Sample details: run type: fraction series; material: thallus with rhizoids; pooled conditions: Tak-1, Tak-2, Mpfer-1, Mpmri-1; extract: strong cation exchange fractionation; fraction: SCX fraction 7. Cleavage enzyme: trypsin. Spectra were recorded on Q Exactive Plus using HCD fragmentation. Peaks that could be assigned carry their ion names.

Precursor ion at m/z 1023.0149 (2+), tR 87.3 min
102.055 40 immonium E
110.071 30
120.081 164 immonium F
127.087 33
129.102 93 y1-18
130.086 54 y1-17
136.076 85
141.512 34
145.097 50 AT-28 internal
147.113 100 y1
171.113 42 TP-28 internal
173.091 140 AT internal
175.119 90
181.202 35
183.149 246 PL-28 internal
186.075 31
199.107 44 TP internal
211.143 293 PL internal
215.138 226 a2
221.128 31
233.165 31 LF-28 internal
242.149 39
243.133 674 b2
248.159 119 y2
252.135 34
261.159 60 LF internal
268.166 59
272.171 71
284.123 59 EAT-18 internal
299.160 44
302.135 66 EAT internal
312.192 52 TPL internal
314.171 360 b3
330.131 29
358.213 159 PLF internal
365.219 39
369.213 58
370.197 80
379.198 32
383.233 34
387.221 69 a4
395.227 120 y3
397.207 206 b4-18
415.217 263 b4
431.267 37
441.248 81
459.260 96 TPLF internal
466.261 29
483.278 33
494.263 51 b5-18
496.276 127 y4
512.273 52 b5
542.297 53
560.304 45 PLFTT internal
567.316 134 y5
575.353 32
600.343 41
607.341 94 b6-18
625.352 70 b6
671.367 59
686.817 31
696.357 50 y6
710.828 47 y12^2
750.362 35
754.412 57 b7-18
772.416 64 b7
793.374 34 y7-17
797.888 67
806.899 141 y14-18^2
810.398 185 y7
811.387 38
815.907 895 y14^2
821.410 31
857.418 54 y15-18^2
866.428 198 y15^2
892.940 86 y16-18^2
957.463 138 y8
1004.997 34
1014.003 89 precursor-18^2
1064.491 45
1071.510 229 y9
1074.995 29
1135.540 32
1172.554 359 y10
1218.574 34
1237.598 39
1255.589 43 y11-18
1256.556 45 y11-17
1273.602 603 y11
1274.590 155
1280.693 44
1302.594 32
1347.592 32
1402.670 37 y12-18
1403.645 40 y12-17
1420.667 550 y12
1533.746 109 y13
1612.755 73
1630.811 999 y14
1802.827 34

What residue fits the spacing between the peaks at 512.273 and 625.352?
A difference of 113.079 is observed; it matches leucine or isoleucine (L/I), residue mass 113.084.

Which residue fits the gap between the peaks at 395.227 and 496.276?
With a residue mass of 101.048, threonine (T) matches the gap of 101.049.

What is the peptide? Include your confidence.
LEATPLFTTNFNEATFTK (99%)